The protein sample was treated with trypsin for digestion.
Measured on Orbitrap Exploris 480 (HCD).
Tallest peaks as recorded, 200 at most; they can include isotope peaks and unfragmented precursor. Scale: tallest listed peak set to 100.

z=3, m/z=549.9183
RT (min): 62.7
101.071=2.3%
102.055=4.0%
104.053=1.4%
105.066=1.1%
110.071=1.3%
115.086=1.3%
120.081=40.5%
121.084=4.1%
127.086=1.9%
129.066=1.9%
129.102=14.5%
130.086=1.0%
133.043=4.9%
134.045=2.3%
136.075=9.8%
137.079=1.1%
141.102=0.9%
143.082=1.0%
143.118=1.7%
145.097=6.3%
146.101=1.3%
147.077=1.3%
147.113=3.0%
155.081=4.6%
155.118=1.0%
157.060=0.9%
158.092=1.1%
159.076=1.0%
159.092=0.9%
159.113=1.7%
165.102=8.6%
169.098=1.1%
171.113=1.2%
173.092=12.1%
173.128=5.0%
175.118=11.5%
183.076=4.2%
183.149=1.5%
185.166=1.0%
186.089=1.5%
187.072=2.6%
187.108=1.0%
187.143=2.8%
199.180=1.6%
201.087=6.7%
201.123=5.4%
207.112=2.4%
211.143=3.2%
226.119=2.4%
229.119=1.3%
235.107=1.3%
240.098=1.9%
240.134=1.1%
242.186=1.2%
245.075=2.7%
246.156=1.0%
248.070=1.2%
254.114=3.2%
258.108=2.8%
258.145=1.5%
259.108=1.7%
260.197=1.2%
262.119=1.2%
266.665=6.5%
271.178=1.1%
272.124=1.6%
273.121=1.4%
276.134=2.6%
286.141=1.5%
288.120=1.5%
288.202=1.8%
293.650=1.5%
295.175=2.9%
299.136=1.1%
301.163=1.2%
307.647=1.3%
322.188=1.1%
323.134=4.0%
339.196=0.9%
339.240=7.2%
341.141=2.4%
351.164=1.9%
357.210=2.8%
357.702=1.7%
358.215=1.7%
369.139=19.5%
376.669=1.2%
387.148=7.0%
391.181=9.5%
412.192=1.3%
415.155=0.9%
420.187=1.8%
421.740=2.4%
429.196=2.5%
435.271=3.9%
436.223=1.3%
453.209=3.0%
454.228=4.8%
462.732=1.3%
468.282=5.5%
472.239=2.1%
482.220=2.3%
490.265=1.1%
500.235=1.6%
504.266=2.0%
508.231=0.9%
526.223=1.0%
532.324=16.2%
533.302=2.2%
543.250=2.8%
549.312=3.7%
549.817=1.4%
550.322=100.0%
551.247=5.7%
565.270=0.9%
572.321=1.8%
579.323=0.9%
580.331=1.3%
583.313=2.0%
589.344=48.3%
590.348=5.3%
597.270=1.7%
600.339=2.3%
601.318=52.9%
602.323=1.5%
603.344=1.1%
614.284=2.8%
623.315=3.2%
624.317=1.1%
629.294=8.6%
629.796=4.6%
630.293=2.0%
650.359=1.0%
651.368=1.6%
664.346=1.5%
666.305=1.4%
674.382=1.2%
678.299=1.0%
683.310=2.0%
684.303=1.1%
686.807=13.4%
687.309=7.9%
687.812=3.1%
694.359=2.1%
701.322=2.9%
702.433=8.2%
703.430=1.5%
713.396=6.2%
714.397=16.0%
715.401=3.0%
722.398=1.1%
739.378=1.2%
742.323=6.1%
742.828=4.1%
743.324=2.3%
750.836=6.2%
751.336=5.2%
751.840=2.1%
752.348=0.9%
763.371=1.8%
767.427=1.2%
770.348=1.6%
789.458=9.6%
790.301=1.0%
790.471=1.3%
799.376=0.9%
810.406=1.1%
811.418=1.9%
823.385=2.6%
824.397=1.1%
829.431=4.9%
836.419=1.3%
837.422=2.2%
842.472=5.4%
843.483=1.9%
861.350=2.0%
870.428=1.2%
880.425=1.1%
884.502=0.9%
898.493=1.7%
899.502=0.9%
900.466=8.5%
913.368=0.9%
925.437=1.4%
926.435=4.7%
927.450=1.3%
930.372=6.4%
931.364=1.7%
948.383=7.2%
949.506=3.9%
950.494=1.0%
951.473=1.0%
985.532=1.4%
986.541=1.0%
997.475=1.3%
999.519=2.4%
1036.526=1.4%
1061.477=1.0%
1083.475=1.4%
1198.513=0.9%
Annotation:
- 101.071: Imm-Q
- 102.055: Imm-E
- 120.081: Imm-F
- 121.084: Imm-F isotope
- 136.075: Imm-Y
- 137.079: Imm-Y isotope
- 158.092: y1-NH3
- 175.118: y1
- 259.108: b2-NH3
- 273.121: y2-NH3
- 276.134: b2
- 412.192: y7++
- 453.209: y3
- 623.315: y5
- 624.317: y5 isotope
- 629.294: y10++
- 629.796: y10++ isotope
- 630.293: y10++ 2nd isotope
- 678.299: y11-NH3++
- 686.807: y11++
- 687.309: y11++ isotope
- 687.812: y11++ 2nd isotope
- 694.359: y6
- 742.323: y12-NH3++
- 742.828: y12-NH3++ isotope
- 743.324: y12-NH3++ 2nd isotope
- 750.836: y12++
- 751.336: y12++ isotope
- 751.840: y12++ 2nd isotope
- 752.348: y12++ 3rd isotope
- 823.385: y7
First choice: FQDYRDEAGLYDR
Estimated confidence: 99%
Mods: none | Error: +0.3 ppm | Matched intensity: 20% | Bond coverage: 8 of 12 | Precursor neutral mass: 1646.733 Da
Likely interfering peptide: AKDNNASC[Carbamidomethyl]SIGPFIR (3+, m/z 550.61): y2 288.202, y3 435.271, y4 532.324, b5 543.250, y5 589.344, b6 614.284, b7 701.322, y7 789.458, b8 861.350, b9 948.383, y9 1036.526